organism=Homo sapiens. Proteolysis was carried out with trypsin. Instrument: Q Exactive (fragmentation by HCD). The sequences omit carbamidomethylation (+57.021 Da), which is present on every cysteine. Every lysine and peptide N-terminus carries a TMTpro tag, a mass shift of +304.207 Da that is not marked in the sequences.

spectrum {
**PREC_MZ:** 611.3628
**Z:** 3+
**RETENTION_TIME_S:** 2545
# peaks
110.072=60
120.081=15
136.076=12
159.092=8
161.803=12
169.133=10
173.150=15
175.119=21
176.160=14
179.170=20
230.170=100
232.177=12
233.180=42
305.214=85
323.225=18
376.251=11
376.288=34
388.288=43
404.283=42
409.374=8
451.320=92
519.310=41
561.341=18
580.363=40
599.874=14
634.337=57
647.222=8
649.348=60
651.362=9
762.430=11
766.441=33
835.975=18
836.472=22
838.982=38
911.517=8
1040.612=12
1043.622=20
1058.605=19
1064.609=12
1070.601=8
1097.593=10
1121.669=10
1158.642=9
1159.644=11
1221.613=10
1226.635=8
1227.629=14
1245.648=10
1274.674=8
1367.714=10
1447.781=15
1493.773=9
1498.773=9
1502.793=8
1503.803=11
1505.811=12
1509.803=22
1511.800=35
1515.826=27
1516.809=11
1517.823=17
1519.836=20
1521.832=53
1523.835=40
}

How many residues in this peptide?
Number of residues: 7.

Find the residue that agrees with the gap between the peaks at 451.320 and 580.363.
The two peaks differ by 129.043; this matches glutamate (E), residue mass 129.043.

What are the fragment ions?
immonium W: 159.092
tag ion: 305.214
a1: 376.288
b1: 404.283
y1: 451.320
b2: 519.310
y2: 580.363
y4 2+: 599.874
b3: 634.337
y3: 766.441

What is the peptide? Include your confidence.
1. VDDKWEK 0.99

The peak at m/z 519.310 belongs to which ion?
m/z: 519.310 | Ion: b2 | Description: the first 2 residues (VD), charge 1+

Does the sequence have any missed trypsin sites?
1 skipped, after K4.